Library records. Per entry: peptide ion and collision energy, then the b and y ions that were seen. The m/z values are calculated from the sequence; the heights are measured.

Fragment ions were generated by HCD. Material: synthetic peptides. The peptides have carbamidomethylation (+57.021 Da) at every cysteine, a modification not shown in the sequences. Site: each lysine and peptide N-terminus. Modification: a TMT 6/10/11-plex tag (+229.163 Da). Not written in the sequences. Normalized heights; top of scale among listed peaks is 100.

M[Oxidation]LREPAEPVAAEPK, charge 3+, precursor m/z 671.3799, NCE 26
237.168;9% [y2^2]
323.699;1% [b3^2]
376.276;6% [y1]
377.206;2% [b1]
388.220;7% [b4^2]
470.787;16% [y7^2]
472.265;3% [b6^2]
473.328;100% [y2]
536.787;52% [b7^2]
585.313;10% [b8^2]
602.371;16% [y3]
634.847;30% [b9^2]
670.366;31% [b10^2]
673.408;26% [y4]
705.884;24% [b11^2]
744.445;28% [y5]
761.925;2% [y12^2]
770.406;69% [b12^2]
818.467;3% [y13^2]
843.514;4% [y6]
940.567;29% [y7]
943.523;2% [b6]
1069.609;2% [y8]
1072.566;12% [b7]
1169.619;3% [b8]
1237.699;3% [y10]
1268.687;2% [b9]
1539.804;2% [b12]

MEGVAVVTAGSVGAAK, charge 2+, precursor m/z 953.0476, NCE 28
361.211;22% [b1]
376.276;43% [y1]
447.313;31% [y2]
490.253;48% [b2]
518.350;13% [y3]
547.275;16% [b3]
575.371;55% [y4]
646.343;76% [b4]
674.440;17% [y5]
717.380;64% [b5]
761.472;19% [y6]
816.449;100% [b6]
818.493;63% [y7]
889.530;40% [y8]
915.517;94% [b7]
990.578;100% [y9]
1016.565;36% [b8]
1087.602;26% [b9]
1089.646;81% [y10]
1144.623;10% [b10]
1188.715;37% [y11]
1231.655;17% [b11]
1259.752;56% [y12]
1330.724;12% [b12]
1358.820;8% [y13]
1387.745;11% [b13]
1415.842;34% [y14]
1458.782;13% [b14]
1529.819;15% [b15]
1544.885;16% [y15]

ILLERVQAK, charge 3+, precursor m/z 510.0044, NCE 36
224.160;2% [y2^2]
288.189;4% [y3^2]
337.724;2% [y4^2]
343.254;47% [b1]
376.276;56% [y1]
415.774;59% [y5^2]
427.787;49% [b5^2]
447.313;90% [y2]
456.338;55% [b2]
477.321;4% [b6^2]
480.295;11% [y6^2]
536.837;24% [y7^2]
541.350;12% [b7^2]
569.422;66% [b3]
575.371;70% [y3]
576.869;8% [b8^2]
593.379;100% [y8^2]
674.440;46% [y4]
698.465;42% [b4]
830.541;1% [y5]
854.566;1% [b5]
953.635;1% [b6]
959.584;2% [y6]
1072.668;1% [y7]
1081.693;2% [b7]
1152.730;1% [b8]
1185.752;2% [y8]

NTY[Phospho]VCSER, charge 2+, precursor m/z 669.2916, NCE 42
175.119;100% [y1]
304.162;10% [y2]
344.213;20% [b1]
391.194;10% [y3]
445.261;25% [b2]
551.224;6% [y4]
650.293;4% [y5]
688.290;24% [b3]
787.359;13% [b4]
893.322;6% [y6]
947.390;4% [b5]
994.370;6% [y7]